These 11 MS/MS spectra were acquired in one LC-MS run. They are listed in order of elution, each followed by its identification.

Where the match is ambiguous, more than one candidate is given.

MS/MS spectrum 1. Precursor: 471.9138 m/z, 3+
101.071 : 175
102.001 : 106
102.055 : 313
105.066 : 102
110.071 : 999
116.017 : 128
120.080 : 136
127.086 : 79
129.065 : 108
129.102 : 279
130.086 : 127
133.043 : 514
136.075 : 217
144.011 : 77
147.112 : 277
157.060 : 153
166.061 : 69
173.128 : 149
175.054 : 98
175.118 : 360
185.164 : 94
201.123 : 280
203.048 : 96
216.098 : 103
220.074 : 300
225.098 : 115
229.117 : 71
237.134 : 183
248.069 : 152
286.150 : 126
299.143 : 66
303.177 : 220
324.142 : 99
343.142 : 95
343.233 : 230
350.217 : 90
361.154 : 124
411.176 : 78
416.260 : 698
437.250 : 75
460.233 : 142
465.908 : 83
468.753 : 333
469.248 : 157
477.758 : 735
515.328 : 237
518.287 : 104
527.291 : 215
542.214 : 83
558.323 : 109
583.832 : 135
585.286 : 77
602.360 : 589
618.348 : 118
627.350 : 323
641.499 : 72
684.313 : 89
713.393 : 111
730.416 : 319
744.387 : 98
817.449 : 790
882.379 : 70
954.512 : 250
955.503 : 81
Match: C[Carbamidomethyl]SLVHSQSVLQR - near certain, 99%
Elemental formula: C58H100N20O19S
Intensity explained: 73%
Annotated peaks: 175.12 (y1 +R) | 303.18 (y2 +Q) | 416.26 (y3 +L) | 515.33 (y4 +V) | 602.36 (y5 +S) | 730.42 (y6 +Q) | 817.45 (y7 +S) | 954.51 (y8 +H) | 477.76 (y8(2+)) | 527.29 (y9(2+) +V) | 583.83 (y10(2+) +L) | 627.35 (y11(2+) +S) | 248.07 (b2 +C[Carbamidomethyl]S) | 361.15 (b3 +L) | 299.14 (b5(2+) +VH) | 684.31 (b6 +S) | 286.15 (y2-17) | 713.39 (y6-17) | 468.75 (y8-18(2+)) | 469.25 (y8-17(2+)) | 518.29 (y9-18(2+)) | 618.35 (y11-18(2+)) | 343.14 (b3-18) | 882.38 (b8-17) | 133.04 (a1) | 220.07 (a2) | 465.91 (parent-18(3+)) | 173.13 (SL-28 internal) | 201.12 (SL internal) | 216.10 (SQ internal) | 225.10 (HS internal) | 237.13 (VH internal) | 350.22 (LVH internal) | 437.25 (SLVH internal) | 101.07 (imm. Q) | 110.07 (imm. H)

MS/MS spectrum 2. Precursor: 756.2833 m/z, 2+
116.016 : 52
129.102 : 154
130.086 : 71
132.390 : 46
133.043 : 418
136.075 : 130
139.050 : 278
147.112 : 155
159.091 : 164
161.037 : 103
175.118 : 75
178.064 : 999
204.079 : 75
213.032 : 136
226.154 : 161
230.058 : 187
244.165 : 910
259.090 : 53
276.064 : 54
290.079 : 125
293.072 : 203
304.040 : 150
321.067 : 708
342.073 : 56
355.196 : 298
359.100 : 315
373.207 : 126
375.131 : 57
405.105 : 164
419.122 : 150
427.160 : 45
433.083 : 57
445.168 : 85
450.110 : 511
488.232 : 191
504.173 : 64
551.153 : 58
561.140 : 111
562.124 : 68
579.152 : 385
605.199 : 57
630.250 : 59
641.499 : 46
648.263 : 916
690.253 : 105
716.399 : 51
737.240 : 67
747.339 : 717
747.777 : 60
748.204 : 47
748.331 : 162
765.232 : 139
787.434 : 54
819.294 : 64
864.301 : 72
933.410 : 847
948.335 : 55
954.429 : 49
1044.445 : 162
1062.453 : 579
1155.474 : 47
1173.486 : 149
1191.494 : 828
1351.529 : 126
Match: C[Carbamidomethyl]C[Carbamidomethyl]EEWVC[Carbamidomethyl]DEPK - near certain, 99%
Elemental formula: C61H90N16O23S3
Intensity explained: 75%
Annotated peaks: 147.11 (y1 +K) | 244.17 (y2 +P) | 373.21 (y3 +E) | 488.23 (y4 +D) | 648.26 (y5 +C[Carbamidomethyl]) | 747.34 (y6 +V) | 933.41 (y7 +W) | 1062.45 (y8 +E) | 1191.49 (y9 +E) | 1351.53 (y10 +C[Carbamidomethyl]) | 321.07 (b2 +C[Carbamidomethyl]C[Carbamidomethyl]) | 450.11 (b3 +E) | 579.15 (b4 +E) | 765.23 (b5 +W) | 864.30 (b6 +V) | 129.10 (y1-18) | 130.09 (y1-17) | 226.15 (y2-18) | 355.20 (y3-18) | 630.25 (y5-18) | 1044.45 (y8-18) | 1173.49 (y9-18) | 561.14 (b4-18) | 133.04 (a1) | 293.07 (a2) | 551.15 (a4) | 737.24 (a5) | 259.09 (EE internal) | 276.06 (C[Carbamidomethyl]D internal) | 290.08 (C[Carbamidomethyl]E internal) | 375.13 (VC[Carbamidomethyl]D internal) | 405.11 (C[Carbamidomethyl]DE internal) | 419.12 (C[Carbamidomethyl]EE internal) | 427.16 (EEW-18 internal) | 445.17 (EEW internal) | 504.17 (VC[Carbamidomethyl]DE internal) | 605.20 (C[Carbamidomethyl]EEW internal) | 159.09 (imm. W)

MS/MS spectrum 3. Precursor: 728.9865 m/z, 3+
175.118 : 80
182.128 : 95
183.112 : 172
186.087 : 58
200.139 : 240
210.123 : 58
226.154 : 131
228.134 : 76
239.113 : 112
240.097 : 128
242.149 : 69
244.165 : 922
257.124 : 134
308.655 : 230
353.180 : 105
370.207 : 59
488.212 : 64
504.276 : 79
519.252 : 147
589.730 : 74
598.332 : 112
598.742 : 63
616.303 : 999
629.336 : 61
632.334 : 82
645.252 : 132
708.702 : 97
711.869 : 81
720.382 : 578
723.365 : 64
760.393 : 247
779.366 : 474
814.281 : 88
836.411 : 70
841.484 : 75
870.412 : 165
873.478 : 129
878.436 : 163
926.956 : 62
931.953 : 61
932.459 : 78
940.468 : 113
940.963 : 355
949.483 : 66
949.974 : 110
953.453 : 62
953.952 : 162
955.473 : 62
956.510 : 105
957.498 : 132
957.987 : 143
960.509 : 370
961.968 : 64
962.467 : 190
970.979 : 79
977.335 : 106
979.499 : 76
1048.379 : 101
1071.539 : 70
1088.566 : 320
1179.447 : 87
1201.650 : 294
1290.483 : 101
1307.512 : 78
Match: QEEC[Carbamidomethyl]HFYAGGQVYPGEASR - very likely, 90%
Elemental formula: C94H133N27O32S
Intensity explained: 29%
Source protein: thioredoxin-dependent peroxiredoxin (PRDX4, A0A8C0TRA3)
Protein positions: 49-67
Annotated peaks: 175.12 (y1 +R) | 519.25 (y5) | 616.30 (y6 +P) | 308.66 (y6(2+)) | 779.37 (y7 +Y) | 878.44 (y8 +V) | 1179.45 (b10) | 1307.51 (b11 +Q) | 240.10 (b2-18) | 814.28 (b6-17) | 977.34 (b7-17) | 1048.38 (b8-17) | 1290.48 (b11-17) | 645.25 (b11-18(2+)) | 186.09 (AGG internal)

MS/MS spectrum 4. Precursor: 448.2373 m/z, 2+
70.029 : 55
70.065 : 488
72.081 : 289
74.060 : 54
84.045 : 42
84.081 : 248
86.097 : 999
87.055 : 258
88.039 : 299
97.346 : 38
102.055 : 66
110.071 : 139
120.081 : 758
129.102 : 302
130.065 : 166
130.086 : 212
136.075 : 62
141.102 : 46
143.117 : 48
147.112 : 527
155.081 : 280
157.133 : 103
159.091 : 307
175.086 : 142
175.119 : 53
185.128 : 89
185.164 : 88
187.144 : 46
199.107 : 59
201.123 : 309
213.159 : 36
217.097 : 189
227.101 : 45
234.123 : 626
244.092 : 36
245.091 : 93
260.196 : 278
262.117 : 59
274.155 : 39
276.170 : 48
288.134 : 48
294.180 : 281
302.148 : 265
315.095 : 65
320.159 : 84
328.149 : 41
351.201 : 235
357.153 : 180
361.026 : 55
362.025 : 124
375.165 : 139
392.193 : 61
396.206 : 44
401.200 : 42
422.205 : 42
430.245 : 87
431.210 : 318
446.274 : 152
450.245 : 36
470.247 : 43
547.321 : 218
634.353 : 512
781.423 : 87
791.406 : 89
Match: NFSTWLK - near certain, 99%
Elemental formula: C43H62N10O11
Intensity explained: 54%
Source protein: Moesin (MSN, A0A8C0NFX2)
Protein positions: 70-76
Annotated peaks: 147.11 (y1 +K) | 260.20 (y2 +L) | 446.27 (y3 +W) | 547.32 (y4 +T) | 634.35 (y5 +S) | 781.42 (y6 +F) | 262.12 (b2 +NF) | 129.10 (y1-18) | 130.09 (y1-17) | 245.09 (b2-17) | 87.06 (a1) | 234.12 (a2) | 288.13 (TW internal) | 357.15 (STW-18 internal) | 375.17 (STW internal) | 74.06 (imm. T) | 84.08 (imm. K-17) | 86.10 (imm. L/I) | 120.08 (imm. F) | 159.09 (imm. W)

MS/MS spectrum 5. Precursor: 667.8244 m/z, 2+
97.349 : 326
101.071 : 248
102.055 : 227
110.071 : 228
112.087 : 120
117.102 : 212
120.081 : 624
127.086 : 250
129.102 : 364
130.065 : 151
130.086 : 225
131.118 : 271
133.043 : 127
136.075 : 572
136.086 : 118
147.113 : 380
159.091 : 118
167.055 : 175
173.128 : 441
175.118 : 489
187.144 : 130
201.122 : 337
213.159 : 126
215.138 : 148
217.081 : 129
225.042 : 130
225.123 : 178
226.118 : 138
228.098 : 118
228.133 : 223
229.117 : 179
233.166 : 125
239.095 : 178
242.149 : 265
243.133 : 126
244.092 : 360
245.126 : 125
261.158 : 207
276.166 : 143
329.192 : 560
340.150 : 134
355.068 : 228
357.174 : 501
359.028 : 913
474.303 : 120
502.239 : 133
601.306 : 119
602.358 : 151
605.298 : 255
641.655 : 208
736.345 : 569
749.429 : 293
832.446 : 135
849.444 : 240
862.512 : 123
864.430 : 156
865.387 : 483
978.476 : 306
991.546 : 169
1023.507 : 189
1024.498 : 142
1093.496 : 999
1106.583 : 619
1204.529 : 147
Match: IQDLEMFEPGR - near certain, 99%
Elemental formula: C58H91N15O19S
Intensity explained: 36%
Annotated peaks: 175.12 (y1 +R) | 329.19 (y3 +PG) | 605.30 (y5 +FE) | 736.35 (y6 +M) | 865.39 (y7 +E) | 978.48 (y8 +L) | 1093.50 (y9 +D) | 242.15 (b2 +IQ) | 357.17 (b3 +D) | 1204.53 (y10-17) | 225.12 (b2-17) | 340.15 (b3-17) | 101.07 (imm. Q) | 102.06 (imm. E) | 112.09 (imm. R-17) | 120.08 (imm. F)

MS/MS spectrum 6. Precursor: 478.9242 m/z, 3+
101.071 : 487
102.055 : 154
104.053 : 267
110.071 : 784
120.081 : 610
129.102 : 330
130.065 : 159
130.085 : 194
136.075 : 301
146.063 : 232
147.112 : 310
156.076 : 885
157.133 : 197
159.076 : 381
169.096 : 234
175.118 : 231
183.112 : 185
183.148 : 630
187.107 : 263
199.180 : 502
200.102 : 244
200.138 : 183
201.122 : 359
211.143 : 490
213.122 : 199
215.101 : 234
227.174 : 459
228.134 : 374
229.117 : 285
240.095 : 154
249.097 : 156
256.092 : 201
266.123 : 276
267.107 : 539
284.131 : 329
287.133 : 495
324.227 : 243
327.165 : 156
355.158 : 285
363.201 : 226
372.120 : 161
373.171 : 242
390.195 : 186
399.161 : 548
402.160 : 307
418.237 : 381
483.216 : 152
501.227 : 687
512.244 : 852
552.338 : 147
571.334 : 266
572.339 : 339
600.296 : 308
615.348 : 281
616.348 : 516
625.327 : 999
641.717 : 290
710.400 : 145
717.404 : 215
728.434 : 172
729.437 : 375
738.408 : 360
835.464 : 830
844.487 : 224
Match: VDSAQVPLILDQH - near certain, 99%
Elemental formula: C63H103N17O21
Intensity explained: 48%
Source protein: Sarcoglycan alpha (SGCA, A0A8I3NCD7)
Protein positions: 383-395
Annotated peaks: 156.08 (y1 +H) | 284.13 (y2 +Q) | 399.16 (y3 +D) | 512.24 (y4 +L) | 625.33 (y5 +I) | 738.41 (y6 +L) | 835.46 (y7 +P) | 418.24 (y7(2+)) | 215.10 (b2 +VD) | 373.17 (b4 +SA) | 501.23 (b5 +Q) | 600.30 (b6 +V) | 266.12 (y2-18) | 267.11 (y2-17) | 355.16 (b4-18) | 483.22 (b5-18) | 187.11 (a2) | 287.13 (SAQ internal) | 324.23 (PLI internal) | 402.16 (DSAQ internal) | 552.34 (PLILD internal) | 101.07 (imm. Q) | 110.07 (imm. H)

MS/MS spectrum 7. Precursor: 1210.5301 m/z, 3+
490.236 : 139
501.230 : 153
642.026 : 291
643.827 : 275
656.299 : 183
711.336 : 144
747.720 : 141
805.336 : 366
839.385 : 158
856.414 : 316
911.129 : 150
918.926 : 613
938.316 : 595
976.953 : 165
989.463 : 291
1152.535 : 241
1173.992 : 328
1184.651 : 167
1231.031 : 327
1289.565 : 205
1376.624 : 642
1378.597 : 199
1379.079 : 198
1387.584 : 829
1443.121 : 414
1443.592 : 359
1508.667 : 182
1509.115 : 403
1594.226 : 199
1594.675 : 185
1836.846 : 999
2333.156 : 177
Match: TVDQGLNQPTDDSC[Carbamidomethyl]FDPYTVSHYAIGEEWER - very likely, 90%
Elemental formula: C157H225N41O57S
Intensity explained: 64%
Source protein: Fibronectin (FN1, A0A8C0T8Q8)
Protein positions: 2085-2115
Annotated peaks: 490.24 (y3 +WER) | 805.34 (y6 +GEE) | 989.46 (y8 +AI) | 1152.54 (y9 +Y) | 1289.57 (y10 +H) | 1376.62 (y11 +S) | 1836.85 (y15) | 918.93 (y15(2+)) | 1231.03 (y20(2+)) | 1387.58 (y23(2+) +PTD) | 1508.67 (y25(2+) +NQ) | 501.23 (b5) | 856.41 (b8 +LNQ) | 1378.60 (y23-18(2+)) | 1379.08 (y23-17(2+)) | 1443.12 (y24-17(2+)) | 711.34 (b7-17) | 839.39 (b8-17)

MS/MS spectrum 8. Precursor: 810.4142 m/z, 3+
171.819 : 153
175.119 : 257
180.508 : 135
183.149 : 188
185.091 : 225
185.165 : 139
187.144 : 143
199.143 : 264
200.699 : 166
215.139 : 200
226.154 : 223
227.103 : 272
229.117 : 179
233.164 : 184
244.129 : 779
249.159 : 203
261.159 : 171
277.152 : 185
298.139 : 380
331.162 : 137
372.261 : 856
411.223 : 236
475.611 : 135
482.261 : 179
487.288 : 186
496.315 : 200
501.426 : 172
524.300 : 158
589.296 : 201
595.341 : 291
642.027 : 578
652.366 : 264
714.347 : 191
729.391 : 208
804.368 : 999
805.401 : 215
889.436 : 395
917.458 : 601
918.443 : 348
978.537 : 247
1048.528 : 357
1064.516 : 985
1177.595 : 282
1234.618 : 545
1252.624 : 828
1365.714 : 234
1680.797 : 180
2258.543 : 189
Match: IPEALAGPPSDFGLFLSDDDPKK - near certain, 99%
Elemental formula: C111H169N25O36
Intensity explained: 63%
Source protein: Talin 1 (TLN1, A0A8C0SER8)
Protein positions: 36-58
Annotated peaks: 372.26 (y3 +PKK) | 487.29 (y4 +D) | 804.37 (y7 +SDD) | 917.46 (y8 +L) | 1064.52 (y9 +F) | 1177.60 (y10 +L) | 1234.62 (y11 +G) | 1680.80 (y15) | 889.44 (y16(2+) +P) | 411.22 (b4) | 524.30 (b5 +L) | 595.34 (b6 +A) | 652.37 (b7 +G) | 1048.53 (b11) | 1252.62 (b13 +FG) | 1365.71 (b14 +L) | 183.15 (a2) | 496.32 (a5) | 185.09 (PS internal) | 226.15 (PK internal) | 227.10 (PE internal) | 233.16 (LF-28 internal) | 261.16 (LF internal) | 298.14 (PEA internal) | 482.26 (PEALA internal)

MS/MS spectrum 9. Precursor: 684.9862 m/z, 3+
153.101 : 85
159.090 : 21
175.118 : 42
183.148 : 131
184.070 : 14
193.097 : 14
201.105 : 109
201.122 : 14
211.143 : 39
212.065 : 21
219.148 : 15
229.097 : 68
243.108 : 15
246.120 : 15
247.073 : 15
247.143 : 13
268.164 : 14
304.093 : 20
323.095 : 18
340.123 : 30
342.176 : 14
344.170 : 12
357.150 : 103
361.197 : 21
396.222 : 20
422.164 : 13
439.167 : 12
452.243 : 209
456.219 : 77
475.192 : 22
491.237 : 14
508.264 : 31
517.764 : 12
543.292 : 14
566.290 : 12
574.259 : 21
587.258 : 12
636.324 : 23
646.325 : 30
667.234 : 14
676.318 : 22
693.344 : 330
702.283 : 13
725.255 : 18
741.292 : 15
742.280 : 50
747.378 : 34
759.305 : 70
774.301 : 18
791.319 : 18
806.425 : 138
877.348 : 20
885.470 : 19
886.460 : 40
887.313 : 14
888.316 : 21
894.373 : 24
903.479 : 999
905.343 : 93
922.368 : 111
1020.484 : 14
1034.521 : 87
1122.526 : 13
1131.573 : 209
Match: NNQVMDGYPMPIGQFWR - near certain, 99%
Elemental formula: C92H133N25O25S2
Intensity explained: 88%
Annotated peaks: 175.12 (y1 +R) | 361.20 (y2 +W) | 508.26 (y3 +F) | 636.32 (y4 +Q) | 693.34 (y5 +G) | 806.43 (y6 +I) | 903.48 (y7 +P) | 452.24 (y7(2+)) | 1034.52 (y8 +M) | 517.76 (y8(2+)) | 1131.57 (y9 +P) | 566.29 (y9(2+)) | 357.15 (b3 +NNQ) | 456.22 (b4 +V) | 587.26 (b5 +M) | 702.28 (b6 +D) | 759.31 (b7 +G) | 922.37 (b8 +Y) | 344.17 (y2-17) | 491.24 (y3-17) | 246.12 (y3-17(2+)) | 676.32 (y5-17) | 886.46 (y7-17) | 212.07 (b2-17) | 340.12 (b3-17) | 741.29 (b7-18) | 742.28 (b7-17) | 905.34 (b8-17) | 894.37 (a8) | 183.15 (PI-28 internal) | 201.11 (PM-28 internal) | 211.14 (PI internal) | 229.10 (PM internal) | 243.11 (NQ internal) | 247.07 (MD internal) | 268.16 (PIG internal) | 304.09 (MDG internal) | 342.18 (NQV internal) | 396.22 (PIGQ internal) | 543.29 (PIGQF internal) | 159.09 (imm. W)

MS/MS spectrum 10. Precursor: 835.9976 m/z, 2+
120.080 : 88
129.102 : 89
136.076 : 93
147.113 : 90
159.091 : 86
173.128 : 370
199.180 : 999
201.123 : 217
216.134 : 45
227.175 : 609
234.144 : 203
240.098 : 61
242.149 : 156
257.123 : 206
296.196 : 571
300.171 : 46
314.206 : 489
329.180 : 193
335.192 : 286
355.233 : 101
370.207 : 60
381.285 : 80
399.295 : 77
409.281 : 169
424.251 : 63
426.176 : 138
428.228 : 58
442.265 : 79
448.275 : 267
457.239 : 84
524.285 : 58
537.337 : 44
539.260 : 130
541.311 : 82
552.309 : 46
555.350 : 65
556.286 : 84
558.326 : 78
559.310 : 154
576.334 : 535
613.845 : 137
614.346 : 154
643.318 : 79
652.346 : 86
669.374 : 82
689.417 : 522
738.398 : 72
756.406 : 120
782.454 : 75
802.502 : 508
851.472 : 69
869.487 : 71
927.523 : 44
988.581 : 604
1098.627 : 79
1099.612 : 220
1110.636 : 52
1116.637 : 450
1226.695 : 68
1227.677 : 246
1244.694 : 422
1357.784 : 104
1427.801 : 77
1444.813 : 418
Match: LISIQQWLIQLTSK - near certain, 99%
Elemental formula: C78H131N19O21
Intensity explained: 87%
Annotated peaks: 147.11 (y1 +K) | 234.14 (y2 +S) | 335.19 (y3 +T) | 448.28 (y4 +L) | 576.33 (y5 +Q) | 689.42 (y6 +I) | 802.50 (y7 +L) | 988.58 (y8 +W) | 1116.64 (y9 +Q) | 1244.69 (y10 +Q) | 1357.78 (y11 +I) | 1444.81 (y12 +S) | 227.18 (b2 +LI) | 314.21 (b3 +S) | 555.35 (b5 +IQ) | 869.49 (b7 +QW) | 129.10 (y1-18) | 216.13 (y2-18) | 558.33 (y5-18) | 559.31 (y5-17) | 1098.63 (y9-18) | 1099.61 (y9-17) | 1226.70 (y10-18) | 1227.68 (y10-17) | 613.85 (y10-18(2+)) | 296.20 (b3-18) | 409.28 (b4-18) | 537.34 (b5-18) | 851.47 (b7-18) | 199.18 (a2) | 173.13 (IS-28 internal) | 201.12 (IS internal) | 242.15 (IQ internal) | 257.12 (QQ internal) | 300.17 (WL internal) | 329.18 (SIQ internal) | 355.23 (LIQ internal) | 370.21 (IQQ internal) | 428.23 (QWL internal) | 442.27 (ISIQ internal) | 457.24 (SIQQ internal) | 541.31 (QWLI internal) | 556.29 (IQQW internal) | 159.09 (imm. W) | 614.35 (y10-18(2+) 13C)

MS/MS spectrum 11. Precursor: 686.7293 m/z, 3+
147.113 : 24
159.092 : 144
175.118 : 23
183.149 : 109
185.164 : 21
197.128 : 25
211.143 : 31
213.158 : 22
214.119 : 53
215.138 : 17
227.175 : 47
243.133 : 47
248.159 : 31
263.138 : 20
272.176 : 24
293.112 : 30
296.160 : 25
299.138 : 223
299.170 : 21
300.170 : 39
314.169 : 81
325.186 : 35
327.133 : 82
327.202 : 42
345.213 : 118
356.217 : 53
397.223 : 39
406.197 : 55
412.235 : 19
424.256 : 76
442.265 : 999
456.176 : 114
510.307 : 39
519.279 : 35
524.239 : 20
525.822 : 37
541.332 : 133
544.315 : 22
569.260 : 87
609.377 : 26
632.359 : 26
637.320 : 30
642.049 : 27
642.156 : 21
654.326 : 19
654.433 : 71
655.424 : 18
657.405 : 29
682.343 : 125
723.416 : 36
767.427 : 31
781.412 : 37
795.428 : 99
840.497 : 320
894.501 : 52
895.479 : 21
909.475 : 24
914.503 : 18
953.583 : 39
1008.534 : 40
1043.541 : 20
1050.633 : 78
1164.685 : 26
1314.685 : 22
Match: YYELLLVNPIWLVPPTK - near certain, 99%
Elemental formula: C103H156N20O24
Intensity explained: 85%
Source protein: Chloride channel CLIC-like protein 1 (CLCC1, A0A8I3MTH7)
Protein positions: 354-370
Annotated peaks: 147.11 (y1 +K) | 248.16 (y2 +T) | 345.21 (y3 +P) | 442.27 (y4 +P) | 541.33 (y5 +V) | 840.50 (y7 +WL) | 953.58 (y8 +I) | 1050.63 (y9 +P) | 525.82 (y9(2+)) | 1164.69 (y10 +N) | 327.13 (b2 +YY) | 456.18 (b3 +E) | 569.26 (b4 +L) | 682.34 (b5 +L) | 795.43 (b6 +L) | 894.50 (b7 +V) | 1008.53 (b8 +N) | 327.20 (y3-18) | 424.26 (y4-18) | 412.24 (y7-17(2+)) | 299.14 (a2) | 183.15 (PI-28 internal) | 185.16 (LV-28 internal) | 197.13 (VP internal) | 211.14 (PI internal) | 213.16 (LV internal) | 214.12 (VN internal) | 215.14 (EL-28 internal) | 227.18 (LL internal) | 243.13 (EL internal) | 272.18 (IW-28 internal) | 293.11 (YE internal) | 296.16 (PPT internal) | 300.17 (IW internal) | 325.19 (NPI internal) | 356.22 (ELL internal) | 397.22 (PIW internal) | 406.20 (YEL internal) | 510.31 (PIWL internal) | 519.28 (YELL internal) | 609.38 (PIWLV internal) | 159.09 (imm. W)

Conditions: Derived from Canis lupus lupus. Sample details: material: periodontal ligament stem cells. The sample was digested using trypsin. MS/MS acquired on Q Exactive.